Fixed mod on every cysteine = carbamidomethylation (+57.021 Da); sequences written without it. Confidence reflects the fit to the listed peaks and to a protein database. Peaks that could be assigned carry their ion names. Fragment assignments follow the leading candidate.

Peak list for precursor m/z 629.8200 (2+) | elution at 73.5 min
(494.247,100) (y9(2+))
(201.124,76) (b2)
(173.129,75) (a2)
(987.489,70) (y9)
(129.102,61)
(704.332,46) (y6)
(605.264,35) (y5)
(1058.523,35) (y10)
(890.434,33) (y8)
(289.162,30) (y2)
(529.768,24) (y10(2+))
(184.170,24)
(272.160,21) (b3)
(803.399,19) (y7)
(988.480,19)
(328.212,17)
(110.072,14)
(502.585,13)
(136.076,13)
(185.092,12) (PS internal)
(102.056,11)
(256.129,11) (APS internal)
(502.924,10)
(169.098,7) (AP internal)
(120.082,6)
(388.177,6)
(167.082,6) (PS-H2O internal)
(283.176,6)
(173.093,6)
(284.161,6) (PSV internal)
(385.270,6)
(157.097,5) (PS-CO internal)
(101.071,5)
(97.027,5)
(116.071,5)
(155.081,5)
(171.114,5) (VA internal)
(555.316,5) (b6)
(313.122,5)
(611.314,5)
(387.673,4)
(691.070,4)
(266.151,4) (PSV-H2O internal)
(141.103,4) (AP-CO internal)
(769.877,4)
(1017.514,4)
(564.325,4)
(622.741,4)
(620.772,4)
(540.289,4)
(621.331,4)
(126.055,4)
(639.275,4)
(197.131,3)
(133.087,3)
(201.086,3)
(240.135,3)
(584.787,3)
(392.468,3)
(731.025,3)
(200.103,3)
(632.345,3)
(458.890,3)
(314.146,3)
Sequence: TVAPSVVNSDNR
Confidence: fairly high
Modifications: none
Formula: C51H87N17O20
Calculated mass: 1257.6313 Da
Precursor mass error: -4.7 ppm
Explained intensity: 66%
Species: Homo sapiens
Order taken from the database: T1-V2, N8-D10, N11-R12

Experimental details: The sample material stems from Homo sapiens. Conditions of this sample: material: glioblastoma cell line cells. Fragmentation type: HCD.